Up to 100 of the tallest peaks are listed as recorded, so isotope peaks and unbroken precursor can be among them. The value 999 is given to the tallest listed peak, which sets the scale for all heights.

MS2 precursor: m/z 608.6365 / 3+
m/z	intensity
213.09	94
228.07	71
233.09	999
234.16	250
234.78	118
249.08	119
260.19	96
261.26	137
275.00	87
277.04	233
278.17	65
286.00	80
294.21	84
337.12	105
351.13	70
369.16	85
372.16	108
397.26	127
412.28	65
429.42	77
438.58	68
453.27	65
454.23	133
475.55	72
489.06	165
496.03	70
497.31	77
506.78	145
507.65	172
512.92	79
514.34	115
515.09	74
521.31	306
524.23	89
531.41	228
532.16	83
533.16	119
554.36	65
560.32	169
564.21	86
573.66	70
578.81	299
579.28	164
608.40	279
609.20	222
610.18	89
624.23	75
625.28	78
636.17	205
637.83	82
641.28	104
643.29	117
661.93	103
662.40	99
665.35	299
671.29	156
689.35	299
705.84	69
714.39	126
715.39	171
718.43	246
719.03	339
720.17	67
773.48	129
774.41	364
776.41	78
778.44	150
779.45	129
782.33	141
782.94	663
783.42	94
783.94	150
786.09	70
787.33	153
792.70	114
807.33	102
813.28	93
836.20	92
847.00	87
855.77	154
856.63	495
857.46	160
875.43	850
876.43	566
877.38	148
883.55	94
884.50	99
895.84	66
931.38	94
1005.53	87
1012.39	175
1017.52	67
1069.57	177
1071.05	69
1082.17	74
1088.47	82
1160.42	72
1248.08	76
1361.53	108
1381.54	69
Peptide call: IFEYDSGHPLGSGIGFK
Match confidence: near certain, 99%
Other candidates: none close
Modifications: none
Molecular formula: C85H122N20O25
Theoretical neutral mass: 1822.8890 Da
Intensity explained: 30%
Bond coverage: 10 of 16
Precursor neutral mass: 1822.888 Da
Peptide ends: one end was not made by the enzyme
Fragment ions:
233.09 a2+
875.43 y9+
876.43 y9+ isotope
521.31 y5+
665.35 y7+
578.81 y12++
1069.57 y11+
778.44 y8+
506.78 y10++
782.33 y15++
261.26 y5++ or b2+
643.29 b12-H2O++
372.16 b3-H2O+
931.38 b8-H2O+
294.21 y2+
429.42 y9-H2O++
351.13 y3+

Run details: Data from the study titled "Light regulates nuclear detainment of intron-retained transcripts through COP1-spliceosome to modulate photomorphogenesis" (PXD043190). Sample species: Arabidopsis thaliana. Recorded for this sample: genotype: DCS5 overexpression (YFP tag); treatment: immunoprecipitation bait DCS5 (YFP tag). Peptides were generated by digestion with trypsin. The fragmentation method was HCD, and the measurements were made on Orbitrap Fusion. Fragment m/z values are accurate only to about 0.5.